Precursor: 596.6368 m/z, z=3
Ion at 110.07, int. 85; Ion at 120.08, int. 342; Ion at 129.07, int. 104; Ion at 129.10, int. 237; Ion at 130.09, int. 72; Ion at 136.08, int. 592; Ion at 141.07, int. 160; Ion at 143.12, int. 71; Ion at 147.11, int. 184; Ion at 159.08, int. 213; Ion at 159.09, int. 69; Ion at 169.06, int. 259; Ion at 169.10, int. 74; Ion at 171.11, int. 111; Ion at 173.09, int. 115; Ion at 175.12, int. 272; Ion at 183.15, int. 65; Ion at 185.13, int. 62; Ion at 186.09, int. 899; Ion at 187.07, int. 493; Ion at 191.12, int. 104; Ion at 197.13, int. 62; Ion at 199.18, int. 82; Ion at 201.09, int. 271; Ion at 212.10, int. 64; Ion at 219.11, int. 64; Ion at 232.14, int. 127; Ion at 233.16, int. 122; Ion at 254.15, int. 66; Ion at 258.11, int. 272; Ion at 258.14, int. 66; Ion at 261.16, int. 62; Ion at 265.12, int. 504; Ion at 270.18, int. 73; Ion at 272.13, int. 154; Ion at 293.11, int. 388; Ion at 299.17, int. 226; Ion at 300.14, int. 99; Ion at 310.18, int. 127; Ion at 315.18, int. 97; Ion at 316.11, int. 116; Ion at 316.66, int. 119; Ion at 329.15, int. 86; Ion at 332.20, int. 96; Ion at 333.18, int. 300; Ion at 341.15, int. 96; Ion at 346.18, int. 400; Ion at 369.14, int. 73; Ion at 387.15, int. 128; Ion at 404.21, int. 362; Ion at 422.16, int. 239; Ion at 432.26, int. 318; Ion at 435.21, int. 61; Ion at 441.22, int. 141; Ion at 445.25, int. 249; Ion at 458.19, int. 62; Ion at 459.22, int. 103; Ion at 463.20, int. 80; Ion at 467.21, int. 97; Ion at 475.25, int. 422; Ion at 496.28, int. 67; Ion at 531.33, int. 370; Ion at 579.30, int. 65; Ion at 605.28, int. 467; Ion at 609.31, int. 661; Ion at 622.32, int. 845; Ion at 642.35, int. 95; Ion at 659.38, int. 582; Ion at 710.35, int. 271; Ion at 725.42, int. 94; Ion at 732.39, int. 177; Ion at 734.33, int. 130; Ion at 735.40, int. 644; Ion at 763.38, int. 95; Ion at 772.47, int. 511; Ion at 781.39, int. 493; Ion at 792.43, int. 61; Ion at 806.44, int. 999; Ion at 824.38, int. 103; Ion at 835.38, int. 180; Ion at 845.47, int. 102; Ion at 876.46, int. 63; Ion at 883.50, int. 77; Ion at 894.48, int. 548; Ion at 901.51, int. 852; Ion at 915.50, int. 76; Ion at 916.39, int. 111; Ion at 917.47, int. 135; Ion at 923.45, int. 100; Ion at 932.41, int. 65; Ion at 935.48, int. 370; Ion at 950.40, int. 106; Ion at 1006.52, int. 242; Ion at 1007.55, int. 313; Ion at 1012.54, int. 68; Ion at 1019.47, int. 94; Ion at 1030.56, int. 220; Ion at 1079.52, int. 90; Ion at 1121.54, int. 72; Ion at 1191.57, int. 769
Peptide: SKIEPLGLDTEC(cam)VGGGR [probable, 90%]
Mods: carbamidomethylation on C12
Monoisotopic mass: 1786.8883 Da
Intensity explained: 9%
Bonds covered: 9 of 16
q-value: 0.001
Protein: Sex-regulated protein janus-A (g.13658, A0A1B6H1Q8)
Assignments: 175.12 -> y1; 232.14 -> y2; 346.18 -> y4; 445.25 -> y5; 605.28 -> y6; 725.42 -> b7; 734.33 -> y7; 835.38 -> y8; 950.40 -> y9
Probable co-eluting peptide: ADAEALFAAGEK (2+), giving 147.11 -> y1; 187.07 -> b2; 258.11 -> b3; 333.18 -> y3; 387.15 -> b4; 404.21 -> y4; 475.25 -> y5; 622.32 -> y6; 735.40 -> y7; 806.44 -> y8; 935.48 -> y9; 1006.52 -> y10

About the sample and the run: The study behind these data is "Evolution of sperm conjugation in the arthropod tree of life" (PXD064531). Sample conditions: organism: Cuerna striata; material: spermatostyles (pooled from several males); extract: SDS-PAGE gel slice, in-gel tryptic digest; fraction: gel slice 4. Protein cleavage by trypsin. The instrument in this experiment was Orbitrap Fusion Lumos.